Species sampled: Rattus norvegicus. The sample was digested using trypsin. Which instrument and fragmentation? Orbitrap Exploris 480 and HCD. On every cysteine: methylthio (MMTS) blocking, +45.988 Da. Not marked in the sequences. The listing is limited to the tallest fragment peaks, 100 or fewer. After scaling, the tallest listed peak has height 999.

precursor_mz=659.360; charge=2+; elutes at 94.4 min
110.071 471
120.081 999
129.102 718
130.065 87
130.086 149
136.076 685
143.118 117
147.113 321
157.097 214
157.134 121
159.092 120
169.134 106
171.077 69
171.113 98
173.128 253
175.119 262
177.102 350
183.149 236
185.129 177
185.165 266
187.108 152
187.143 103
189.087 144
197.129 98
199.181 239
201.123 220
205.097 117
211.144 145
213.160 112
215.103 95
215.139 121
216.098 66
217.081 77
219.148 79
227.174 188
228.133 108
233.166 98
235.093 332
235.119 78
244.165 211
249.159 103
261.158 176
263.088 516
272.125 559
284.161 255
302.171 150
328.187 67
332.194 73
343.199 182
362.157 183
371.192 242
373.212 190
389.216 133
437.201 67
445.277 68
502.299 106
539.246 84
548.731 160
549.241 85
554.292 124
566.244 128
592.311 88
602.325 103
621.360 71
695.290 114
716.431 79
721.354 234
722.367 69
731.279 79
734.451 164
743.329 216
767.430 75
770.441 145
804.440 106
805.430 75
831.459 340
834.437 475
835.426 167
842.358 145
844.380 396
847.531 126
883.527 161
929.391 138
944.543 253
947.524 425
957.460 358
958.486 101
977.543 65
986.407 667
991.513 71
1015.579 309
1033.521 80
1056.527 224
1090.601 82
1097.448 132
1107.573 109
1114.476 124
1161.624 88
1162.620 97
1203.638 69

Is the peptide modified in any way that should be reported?
Yes, this peptide has oxidation on M8.

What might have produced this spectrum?
GVDVIIEM[Oxidation]LANK
Match confidence: near certain, 99%
Other possibilities: none

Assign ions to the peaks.
129.102 = a2+; 130.086 = y1-NH3+; 147.113 = y1+; 157.097 = b2+; 261.158 = y2+; 272.125 = b3+; 328.187 = internal DVI; 332.194 = y3+; 343.199 = a4+; 371.192 = b4+; 445.277 = y4+; 592.311 = y5+; 721.354 = y6+; 770.441 = y7-CH4SO+; 834.437 = y7+; 883.527 = y8-CH4SO+; 947.524 = y8+; 1161.624 = y10+; 1162.620 = y10+ 13C

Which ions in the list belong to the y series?
y1, y2, y3, y4, y5, y6, y7, y8 and y10.

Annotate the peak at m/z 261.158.
The signal at m/z 261.158 is annotated y2+: the last 2 residues (NK), charge 1+.

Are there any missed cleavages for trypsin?
It has none.